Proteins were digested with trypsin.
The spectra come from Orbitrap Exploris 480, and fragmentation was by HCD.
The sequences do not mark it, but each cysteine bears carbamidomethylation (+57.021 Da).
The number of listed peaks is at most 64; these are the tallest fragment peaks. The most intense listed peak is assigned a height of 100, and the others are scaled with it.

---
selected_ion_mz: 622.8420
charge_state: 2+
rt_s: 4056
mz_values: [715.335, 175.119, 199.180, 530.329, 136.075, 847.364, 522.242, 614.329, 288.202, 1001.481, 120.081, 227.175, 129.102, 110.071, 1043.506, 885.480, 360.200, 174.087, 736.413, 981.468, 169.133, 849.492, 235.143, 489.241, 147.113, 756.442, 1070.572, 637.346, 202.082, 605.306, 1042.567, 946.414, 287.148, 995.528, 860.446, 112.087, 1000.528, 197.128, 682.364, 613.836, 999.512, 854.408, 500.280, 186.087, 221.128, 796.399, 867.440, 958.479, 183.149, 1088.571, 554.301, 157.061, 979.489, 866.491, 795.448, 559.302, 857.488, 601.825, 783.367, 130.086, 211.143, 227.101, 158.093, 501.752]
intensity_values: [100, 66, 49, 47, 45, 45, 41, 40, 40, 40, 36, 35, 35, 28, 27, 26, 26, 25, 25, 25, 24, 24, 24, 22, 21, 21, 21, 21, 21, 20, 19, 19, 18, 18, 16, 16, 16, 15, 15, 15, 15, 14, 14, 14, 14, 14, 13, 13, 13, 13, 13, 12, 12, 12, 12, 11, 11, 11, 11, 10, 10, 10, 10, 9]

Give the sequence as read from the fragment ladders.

The precursor at m/z 622.8420, charge 2+, has a neutral mass of 1243.669 Da.

Beginning at water plus a proton (19.018), read the y ions from the C-terminus:
y1 175.119: +156.101 = R
y3 360.200: +185.081 = maybe A + N, or G + Q; order not shown
y4 489.241: +129.041 = E
y6 715.335: +226.094 = maybe E + P; order not shown
Last y -> MH+ (whole peptide): 529.34 = an unresolved gap

b fragments, read from the N-terminus, starting with one proton (1.007):
b2 227.175: +226.168 = a gap consistent with L/I + L/I
b ion 756.442: +529.267 = an unresolved gap
b ion 885.480: +129.038 = E
b ion 999.512: +114.032 = N
Gap between the last b ion and the whole peptide (MH+, less water): 227.15 = maybe A + R, or K + V; order not shown

b 227.175 plus y 715.335 differs from the neutral mass plus two protons by 303.17 = maybe F + R; order not shown
b 999.512 plus y 175.119 differs from the neutral mass plus two protons by 71.05 = A

Result: <gap 226.168><gap 303.17><gap 226.094>ENAR, incomplete where a mass is shown.

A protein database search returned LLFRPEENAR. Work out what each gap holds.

LL weighs 226.168, for the gap of 226.168.
FR weighs 303.170, for the gap of 303.17.
PE weighs 226.095, for the gap of 226.094.
Its calculated mass is 1243.667 Da, and the precursor gives 1243.669.

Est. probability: 99%
Ion assignments: 175.119 -> y1; 360.200 -> y3; 489.241 -> y4; 715.335 -> y6; 227.175 -> b2; 756.442 -> b6; 885.480 -> b7; 999.512 -> b8; 1070.572 -> b9; 158.093 -> y1-NH3; 854.408 -> y7-NH3; 1001.481 -> y8-NH3; 199.180 -> a2; 857.488 -> a7; 1042.567 -> a9; 613.836 -> p-H2O++; 614.329 -> p-NH3++; 112.087 -> imm(R-NH3); 120.081 -> imm(F)